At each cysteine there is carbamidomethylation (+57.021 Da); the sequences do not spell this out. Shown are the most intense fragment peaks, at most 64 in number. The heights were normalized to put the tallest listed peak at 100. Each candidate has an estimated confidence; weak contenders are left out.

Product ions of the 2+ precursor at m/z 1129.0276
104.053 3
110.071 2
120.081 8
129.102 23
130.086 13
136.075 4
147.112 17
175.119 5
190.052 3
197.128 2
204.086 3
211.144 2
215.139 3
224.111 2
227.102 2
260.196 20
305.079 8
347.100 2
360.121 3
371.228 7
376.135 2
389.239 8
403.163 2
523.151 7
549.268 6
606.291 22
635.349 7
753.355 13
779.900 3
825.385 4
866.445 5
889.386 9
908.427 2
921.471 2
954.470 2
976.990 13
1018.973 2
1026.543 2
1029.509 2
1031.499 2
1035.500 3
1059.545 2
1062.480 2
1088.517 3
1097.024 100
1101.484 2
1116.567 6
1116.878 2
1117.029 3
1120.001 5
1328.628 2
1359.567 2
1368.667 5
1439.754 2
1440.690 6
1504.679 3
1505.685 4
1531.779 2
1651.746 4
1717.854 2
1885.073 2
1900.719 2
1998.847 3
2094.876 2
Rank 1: (ac)-M(ox)DMSPLRPQNYLFGCELK
Posterior probability: 99%
Competing matches: -
Molecular formula: C98H153N25O30S3 | Precursor error: +1.3 ppm | Intensity explained: 79% | Cleavages seen: 12 of 17 | From protein: Nucleophosmin (NPM1, P06748) | Location: 7-24 | Precursor neutral mass: 2256.041 Da
Assignments:
ion	m/z
immonium M	104.053
immonium F	120.081
y1-H2O	129.102
y1-NH3	130.086
immonium Y	136.075
y1	147.112
b1	190.052
internal PL	211.144
y2	260.196
b2	305.079
internal GCE	347.100
y3-H2O	371.228
y3	389.239
internal CEL	403.163
b4	523.151
y4	549.268
y5	606.291
y6	753.355
b7-CH4SO	825.385
y7	866.445
b7	889.386
y16^2+	976.990
y8	1029.509
precursor-CH4SO^2+	1097.024
precursor-H2O^2+	1120.001
y11	1368.667
b12-CH4SO	1440.690
b12	1504.679
b12 isotope	1505.685
b13	1651.746
y14-NH3	1717.854

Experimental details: Sample organism: Homo sapiens. Experimental condition: method: strong cation exchange fractionation; extract: strong cation exchange peptide fraction; fraction: SCX fraction X. Fragmentation used: HCD.